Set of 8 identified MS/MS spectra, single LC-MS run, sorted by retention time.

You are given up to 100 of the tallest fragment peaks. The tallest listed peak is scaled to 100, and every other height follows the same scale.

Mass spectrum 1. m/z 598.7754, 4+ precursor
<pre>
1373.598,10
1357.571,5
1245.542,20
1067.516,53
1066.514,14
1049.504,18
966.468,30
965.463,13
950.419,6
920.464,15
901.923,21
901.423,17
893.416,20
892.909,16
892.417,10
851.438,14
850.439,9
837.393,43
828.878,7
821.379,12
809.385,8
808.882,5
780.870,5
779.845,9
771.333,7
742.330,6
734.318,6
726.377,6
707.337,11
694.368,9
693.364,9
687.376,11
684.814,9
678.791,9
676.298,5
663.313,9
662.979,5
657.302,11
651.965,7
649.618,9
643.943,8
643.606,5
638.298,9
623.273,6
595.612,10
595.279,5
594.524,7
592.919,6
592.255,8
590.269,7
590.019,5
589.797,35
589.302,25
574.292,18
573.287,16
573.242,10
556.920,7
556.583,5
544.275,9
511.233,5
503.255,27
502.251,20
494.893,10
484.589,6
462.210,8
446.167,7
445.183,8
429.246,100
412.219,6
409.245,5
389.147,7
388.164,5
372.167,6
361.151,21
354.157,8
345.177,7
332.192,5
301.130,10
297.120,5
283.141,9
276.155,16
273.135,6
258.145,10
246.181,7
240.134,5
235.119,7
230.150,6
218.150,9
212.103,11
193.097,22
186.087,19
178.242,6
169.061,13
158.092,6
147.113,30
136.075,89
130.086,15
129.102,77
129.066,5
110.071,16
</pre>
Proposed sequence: QGGYGQQGGYRPHNANYDPNAK
ID confidence: 99%
Formula: C102H146N34O34
Bonds covered: 13 of 21
Peak annotations:
110.071,imm(H)
129.102,y1-H2O
130.086,y1-NH3
136.075,imm(Y)
147.113,y1
158.092,a2
169.061,b2-NH3
186.087,b2
218.150,y2
283.141,int PNA
332.192,y3
388.164,b4-H2O
389.147,b4-NH3
412.219,y4-NH3
429.246,y4
445.183,b5-H2O
446.167,b5-NH3
544.275,y5
573.242,b6-H2O
594.524,parent-NH3++++
662.979,y18+++
663.313,y18+++ iso1
684.814,b13-H2O++
707.337,y6
742.330,b14-NH3++
808.882,y14++
809.385,y14++ iso1
821.379,y7
828.878,y15-NH3++
837.393,y15++
892.417,y8
892.909,y16-NH3++
893.416,y16-NH3++ iso1
901.423,y16++
901.923,y16++ iso1

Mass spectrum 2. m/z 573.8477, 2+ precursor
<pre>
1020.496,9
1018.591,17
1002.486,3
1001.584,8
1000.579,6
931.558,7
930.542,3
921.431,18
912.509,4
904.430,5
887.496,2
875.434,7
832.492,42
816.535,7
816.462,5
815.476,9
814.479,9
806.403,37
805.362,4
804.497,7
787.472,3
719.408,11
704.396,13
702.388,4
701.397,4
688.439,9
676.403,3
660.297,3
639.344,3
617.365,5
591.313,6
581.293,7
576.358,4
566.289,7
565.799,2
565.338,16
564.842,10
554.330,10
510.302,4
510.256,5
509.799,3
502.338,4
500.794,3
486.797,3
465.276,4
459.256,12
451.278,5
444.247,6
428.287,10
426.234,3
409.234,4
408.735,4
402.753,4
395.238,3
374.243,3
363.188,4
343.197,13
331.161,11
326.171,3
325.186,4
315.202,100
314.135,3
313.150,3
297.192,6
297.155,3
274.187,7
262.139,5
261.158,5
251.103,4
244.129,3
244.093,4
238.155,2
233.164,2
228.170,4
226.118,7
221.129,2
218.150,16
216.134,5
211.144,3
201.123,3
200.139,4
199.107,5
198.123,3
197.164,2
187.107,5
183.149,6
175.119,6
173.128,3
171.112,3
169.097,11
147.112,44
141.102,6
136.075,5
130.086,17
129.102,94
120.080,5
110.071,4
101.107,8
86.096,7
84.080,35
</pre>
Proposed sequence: KSDKLFIPAK
ID confidence: 99%
Formula: C54H91N13O14
Bonds covered: 8 of 9
Peak annotations:
84.080,imm(K-NH3)
86.096,imm(L/I)
101.107,a1
120.080,imm(F)
129.102,y1-H2O
130.086,y1-NH3
141.102,int PA-CO
147.112,y1
169.097,int PA
183.149,int IP-CO
198.123,b2-H2O
199.107,b2-NH3
200.139,y2-H2O
201.123,y2-NH3
211.144,int IP
216.134,b2
218.150,y2
233.164,int LF-CO
244.129,int DK
261.158,int LF
297.192,y3-H2O
313.150,b3-H2O
314.135,b3-NH3
315.202,y3
331.161,b3
374.243,int LFI
428.287,y4
444.247,int SDKL
459.256,b4
465.276,b8++
500.794,b9++
502.338,int KLFI
509.799,y9++
510.302,y9++ iso1
554.330,b5-H2O
564.842,parent-H2O++
565.338,parent-NH3++
688.439,y6
701.397,b6-H2O
702.388,b6-NH3
719.408,b6
804.497,a7
814.479,b7-H2O
815.476,b7-H2O iso1
816.535,y7
832.492,b7
912.509,b8-NH3
931.558,y8
1000.579,b9
1001.584,b9 iso1
1018.591,y9
Looks chimeric with: KVDPQAFTDK (2+), giving b2 228.170, y2 262.139, b3 343.197, y3 363.188, y4 510.256, y5 581.293, b6 639.344, y7 806.403, y8 921.431, b9 1002.486, y9 1020.496

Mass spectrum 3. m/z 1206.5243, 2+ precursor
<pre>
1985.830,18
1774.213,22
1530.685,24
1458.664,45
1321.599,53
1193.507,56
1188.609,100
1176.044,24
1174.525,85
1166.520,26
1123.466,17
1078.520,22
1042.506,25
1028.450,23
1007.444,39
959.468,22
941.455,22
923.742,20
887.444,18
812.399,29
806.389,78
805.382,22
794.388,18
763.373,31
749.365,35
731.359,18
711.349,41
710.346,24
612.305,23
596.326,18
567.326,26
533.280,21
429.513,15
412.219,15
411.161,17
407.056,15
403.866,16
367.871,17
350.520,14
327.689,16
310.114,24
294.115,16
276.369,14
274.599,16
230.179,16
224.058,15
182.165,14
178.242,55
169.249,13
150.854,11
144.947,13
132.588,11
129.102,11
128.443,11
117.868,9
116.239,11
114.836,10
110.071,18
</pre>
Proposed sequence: KM(ox)EDDFTAHKADEDTEATWR
ID confidence: 90%
Formula: C101H150N28O39S
Bonds covered: 6 of 19
Peak annotations:
110.071,imm(H)
533.280,y4
763.373,y6
1007.444,y8
1174.525,parent-CH4SO++
1193.507,y10
1321.599,y11
1458.664,y12

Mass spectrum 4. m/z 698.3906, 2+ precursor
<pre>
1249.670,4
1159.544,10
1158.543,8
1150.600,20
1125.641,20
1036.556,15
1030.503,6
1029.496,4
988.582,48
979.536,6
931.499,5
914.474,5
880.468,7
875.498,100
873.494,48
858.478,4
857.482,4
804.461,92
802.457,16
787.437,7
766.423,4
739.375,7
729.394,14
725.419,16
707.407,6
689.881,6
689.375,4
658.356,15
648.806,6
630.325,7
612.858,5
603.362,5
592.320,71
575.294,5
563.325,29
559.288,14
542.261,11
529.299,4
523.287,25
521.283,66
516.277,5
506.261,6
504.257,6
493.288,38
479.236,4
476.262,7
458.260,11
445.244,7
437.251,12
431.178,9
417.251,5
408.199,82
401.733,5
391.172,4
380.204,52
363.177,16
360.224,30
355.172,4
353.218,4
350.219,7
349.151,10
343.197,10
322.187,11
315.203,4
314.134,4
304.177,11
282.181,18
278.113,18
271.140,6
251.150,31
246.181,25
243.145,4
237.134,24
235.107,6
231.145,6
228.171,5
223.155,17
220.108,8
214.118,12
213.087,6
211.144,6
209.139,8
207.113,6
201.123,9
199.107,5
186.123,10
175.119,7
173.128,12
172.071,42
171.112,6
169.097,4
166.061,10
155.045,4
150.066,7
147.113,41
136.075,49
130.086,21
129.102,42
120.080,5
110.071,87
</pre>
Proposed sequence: GNVHLAPLAYNVK
ID confidence: 99%
Formula: C64H102N18O17
Bonds covered: 11 of 12
Peak annotations:
110.071,imm(H)
129.102,y1-H2O
130.086,y1-NH3
136.075,imm(Y)
147.113,y1
155.045,b2-NH3
169.097,int AP
172.071,b2
186.123,int NV-CO
207.113,int AY-CO
209.139,int VH-CO
211.144,int PL
214.118,int NV
223.155,int HL-CO
228.171,y2-H2O
235.107,int AY
237.134,int VH
243.145,a3
246.181,y2
251.150,int HL
271.140,b3
278.113,int YN
282.181,int LAP
322.187,int HLA
343.197,y3-NH3
349.151,int AYN
350.219,int VHL
353.218,int APLA
360.224,y3
380.204,a4
391.172,b4-NH3
401.733,b8++
408.199,b4
437.251,b9++
445.244,int PLAY
493.288,a5
504.257,b5-NH3
506.261,y4-NH3
521.283,b5
523.287,y4
559.288,int PLAYN
563.325,y10++
575.294,b6-NH3
592.320,b6
612.858,y11++
658.356,int PLAYNV
689.375,b7
689.881,parent-NH3++
707.407,y6
787.437,y7-NH3
802.457,b8
804.461,y7
858.478,y8-NH3
873.494,b9
875.498,y8
988.582,y9
1036.556,b10
1125.641,y10
1150.600,b11
1249.670,b12

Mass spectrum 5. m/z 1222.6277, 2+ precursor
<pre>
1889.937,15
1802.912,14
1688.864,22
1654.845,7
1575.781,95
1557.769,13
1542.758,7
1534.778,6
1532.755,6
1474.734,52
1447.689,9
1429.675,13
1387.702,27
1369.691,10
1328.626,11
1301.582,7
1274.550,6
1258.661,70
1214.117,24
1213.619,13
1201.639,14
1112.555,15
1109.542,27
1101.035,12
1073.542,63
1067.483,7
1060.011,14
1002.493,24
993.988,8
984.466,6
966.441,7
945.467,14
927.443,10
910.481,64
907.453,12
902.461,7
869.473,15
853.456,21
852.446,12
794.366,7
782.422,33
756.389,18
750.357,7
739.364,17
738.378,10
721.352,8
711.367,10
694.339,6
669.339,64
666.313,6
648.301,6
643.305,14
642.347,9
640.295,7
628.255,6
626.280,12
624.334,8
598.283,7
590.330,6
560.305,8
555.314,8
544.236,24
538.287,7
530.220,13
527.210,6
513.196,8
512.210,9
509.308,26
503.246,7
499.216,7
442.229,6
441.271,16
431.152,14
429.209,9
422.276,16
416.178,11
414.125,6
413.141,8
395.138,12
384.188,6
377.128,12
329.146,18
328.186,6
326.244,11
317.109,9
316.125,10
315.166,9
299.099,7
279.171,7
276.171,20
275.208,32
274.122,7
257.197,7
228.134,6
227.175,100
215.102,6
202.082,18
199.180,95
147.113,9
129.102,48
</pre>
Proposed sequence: LIVDNSNITSEGKYGAIC(cam)SFKK
ID confidence: 99%
Formula: C107H174N28O35S
Bonds covered: 20 of 21
Peak annotations:
129.102,y1-H2O
147.113,y1
199.180,a2
202.082,int NS
215.102,int VD
227.175,b2
228.134,int NI
257.197,y2-H2O
274.122,int IC(cam)
275.208,y2
276.171,int FK
299.099,int DNS-H2O
315.166,int SNI
316.125,int NSN
317.109,int DNS
326.244,b3
328.186,int IVD
329.146,int VDN
377.128,int C(cam)SF-H2O
395.138,int C(cam)SF
416.178,int VDNS
422.276,y3
429.209,int NSNI
431.152,int DNSN
441.271,b4
442.229,int IVDN
509.308,y4
538.287,b5-NH3
555.314,b5
624.334,b6-H2O
642.347,b6
669.339,y5
738.378,b7-H2O
739.364,b7-NH3
756.389,b7
782.422,y6
852.446,b8-NH3
853.456,y7
869.473,b8
910.481,y8
945.467,y17++
993.988,y18-NH3++
1002.493,y18++
1060.011,y19++
1073.542,y9
1101.035,y20-NH3++
1109.542,y20++
1201.639,y10
1213.619,parent-H2O++
1214.117,parent-NH3++
1258.661,y11
1369.691,y12-H2O
1387.702,y12
1474.734,y13
1534.778,b14
1557.769,y14-H2O
1575.781,y14
1688.864,y15
1802.912,y16
1889.937,y17

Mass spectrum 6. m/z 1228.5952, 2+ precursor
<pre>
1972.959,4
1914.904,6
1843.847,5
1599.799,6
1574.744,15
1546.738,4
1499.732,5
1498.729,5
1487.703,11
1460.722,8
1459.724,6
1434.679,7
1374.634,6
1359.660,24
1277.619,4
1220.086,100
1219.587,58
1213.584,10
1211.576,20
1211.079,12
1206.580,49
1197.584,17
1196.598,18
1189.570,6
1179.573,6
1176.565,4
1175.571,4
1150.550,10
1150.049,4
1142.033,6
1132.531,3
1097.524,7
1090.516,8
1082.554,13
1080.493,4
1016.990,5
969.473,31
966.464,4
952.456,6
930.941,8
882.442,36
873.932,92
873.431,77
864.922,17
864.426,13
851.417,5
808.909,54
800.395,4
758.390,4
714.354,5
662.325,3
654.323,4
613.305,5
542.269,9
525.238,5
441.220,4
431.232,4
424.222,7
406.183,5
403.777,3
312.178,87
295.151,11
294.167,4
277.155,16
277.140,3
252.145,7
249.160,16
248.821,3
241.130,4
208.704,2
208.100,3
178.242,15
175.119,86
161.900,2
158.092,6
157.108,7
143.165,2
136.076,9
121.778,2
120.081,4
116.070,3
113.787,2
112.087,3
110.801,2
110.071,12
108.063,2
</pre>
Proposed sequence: YLFTADETRYNISPATATEHR
ID confidence: 99%
Formula: C108H162N30O36
Bonds covered: 18 of 20
Peak annotations:
110.071,imm(H)
112.087,imm(R-NH3)
120.081,imm(F)
136.076,imm(Y)
157.108,y1-H2O
158.092,y1-NH3
175.119,y1
249.160,a2
277.155,b2
294.167,y2-H2O
295.151,y2-NH3
312.178,y2
424.222,b3
441.220,y3
525.238,y4-NH3
542.269,y4
613.305,y5
714.354,y6
758.390,y13++
800.395,y14-NH3++
808.909,y14++
864.426,y8-H2O
864.922,y15-NH3++
873.431,y15++
873.932,y15++ iso1
882.442,y8
930.941,y16++
952.456,y9-NH3
966.464,y17++
969.473,y9
1016.990,y18++
1080.493,b9-NH3
1082.554,y10
1090.516,y19++
1097.524,b9
1132.531,b20-H2O++
1179.573,y11-NH3
1196.598,y11
1219.587,parent-H2O++
1220.086,parent-NH3++
1359.660,y12
1374.634,b11
1459.724,a12
1460.722,a12 iso1
1487.703,b12
1498.729,y13-NH3
1499.732,y13-NH3 iso1
1574.744,b13
1599.799,y14-NH3
1843.847,y16-NH3
1914.904,b17

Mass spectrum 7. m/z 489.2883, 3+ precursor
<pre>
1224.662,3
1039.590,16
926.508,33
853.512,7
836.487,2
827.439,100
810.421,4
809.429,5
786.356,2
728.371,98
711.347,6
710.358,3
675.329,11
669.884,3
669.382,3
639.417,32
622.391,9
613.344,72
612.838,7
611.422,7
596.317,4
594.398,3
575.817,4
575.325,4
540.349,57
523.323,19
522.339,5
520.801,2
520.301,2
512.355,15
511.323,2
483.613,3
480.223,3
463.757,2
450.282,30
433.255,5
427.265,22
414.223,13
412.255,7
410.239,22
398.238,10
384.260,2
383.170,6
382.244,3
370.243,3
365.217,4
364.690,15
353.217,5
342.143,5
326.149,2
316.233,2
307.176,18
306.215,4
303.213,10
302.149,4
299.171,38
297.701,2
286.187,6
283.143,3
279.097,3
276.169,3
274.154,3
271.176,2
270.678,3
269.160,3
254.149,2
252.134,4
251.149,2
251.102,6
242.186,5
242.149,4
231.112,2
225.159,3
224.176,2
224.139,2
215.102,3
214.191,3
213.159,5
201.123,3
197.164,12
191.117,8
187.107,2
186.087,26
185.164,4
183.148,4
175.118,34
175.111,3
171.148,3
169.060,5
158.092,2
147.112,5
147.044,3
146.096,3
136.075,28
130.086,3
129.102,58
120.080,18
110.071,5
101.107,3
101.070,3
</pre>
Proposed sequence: KIGQLVVDYFKR
ID confidence: 99%
Formula: C69H112N18O17
Bonds covered: 10 of 11
Peak annotations:
101.070,imm(Q)
101.107,a1
120.080,imm(F)
136.075,imm(Y)
158.092,y1-NH3
175.118,y1
185.164,int LV-CO
186.087,int GQ
187.107,int VD-CO
213.159,int LV
214.191,a2
215.102,int VD
224.176,b2-H2O
225.159,b2-NH3
242.149,int QL
242.186,b2
251.102,int DY-CO
270.678,b5++
276.169,int FK
279.097,int DY
286.187,y2-NH3
299.171,int IGQ
303.213,y2
307.176,y4++
364.690,y5++
398.238,int GQLV
410.239,b4-NH3
412.255,int IGQL
414.223,y6++
427.265,b4
433.255,y3-NH3
450.282,y3
463.757,y7++
483.613,parent-NH3+++
512.355,a5
520.301,y8++
520.801,y8++ iso1
522.339,b5-H2O
523.323,b5-NH3
540.349,b5
575.325,y9-H2O++
575.817,y9-NH3++
596.317,y4-NH3
611.422,a6
612.838,y10++
613.344,y4
622.391,b6-NH3
639.417,b6
669.382,y11++
669.884,y11++ iso1
710.358,y5-H2O
711.347,y5-NH3
728.371,y5
809.429,y6-H2O
827.439,y6
836.487,b8-NH3
853.512,b8
926.508,y7
1039.590,y8
1224.662,y10

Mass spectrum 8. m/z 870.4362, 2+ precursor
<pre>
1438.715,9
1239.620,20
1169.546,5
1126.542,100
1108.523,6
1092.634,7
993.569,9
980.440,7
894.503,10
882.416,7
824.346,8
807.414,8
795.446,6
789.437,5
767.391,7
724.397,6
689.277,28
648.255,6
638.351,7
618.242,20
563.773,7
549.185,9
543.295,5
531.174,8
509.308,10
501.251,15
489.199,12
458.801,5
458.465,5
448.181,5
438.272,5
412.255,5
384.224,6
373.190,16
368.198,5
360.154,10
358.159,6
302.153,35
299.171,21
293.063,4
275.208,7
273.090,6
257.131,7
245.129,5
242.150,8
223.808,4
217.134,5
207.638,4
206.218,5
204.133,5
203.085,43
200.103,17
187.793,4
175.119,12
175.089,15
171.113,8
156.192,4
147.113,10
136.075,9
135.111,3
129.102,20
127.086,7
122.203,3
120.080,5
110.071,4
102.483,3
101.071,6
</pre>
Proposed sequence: AMVAQIPFDEEAYKK
ID confidence: 99%
Formula: C79H122N18O24S
Bonds covered: 12 of 14
Peak annotations:
101.071,imm(Q)
120.080,imm(F)
129.102,y1-H2O
136.075,imm(Y)
147.113,y1
171.113,int VA
175.089,a2
200.103,int AQ
203.085,b2
217.134,int PF-CO
242.150,int QI
245.129,int PF
275.208,y2
299.171,int VAQ
302.153,b3
360.154,int PFD
373.190,b4
412.255,int VAQI
438.272,y3
489.199,int PFDE
501.251,b5
509.308,y4
563.773,y9++
618.242,int PFDEE
638.351,y5
689.277,int PFDEEA
767.391,y6
882.416,y7
1108.523,y9-H2O
1126.542,y9
1239.620,y10
1438.715,y12

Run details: The sample analysed here came from Prevotella intermedia ATCC 25611 = DSM 20706. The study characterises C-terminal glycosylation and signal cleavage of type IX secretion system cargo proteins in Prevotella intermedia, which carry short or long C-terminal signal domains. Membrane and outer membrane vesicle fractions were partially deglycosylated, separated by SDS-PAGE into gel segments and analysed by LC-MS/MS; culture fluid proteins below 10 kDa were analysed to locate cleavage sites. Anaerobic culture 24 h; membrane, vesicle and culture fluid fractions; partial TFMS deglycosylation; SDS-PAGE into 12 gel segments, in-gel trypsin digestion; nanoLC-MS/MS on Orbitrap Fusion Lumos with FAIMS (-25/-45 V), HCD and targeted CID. Experimental condition: strain: ATCC 25611; medium: brain-heart infusion and tryptic soy broth with hemin, vitamin K and cysteine; time: 24 h growth. Proteolysis was carried out with trypsin. For these measurements the instrument was Orbitrap Fusion Lumos.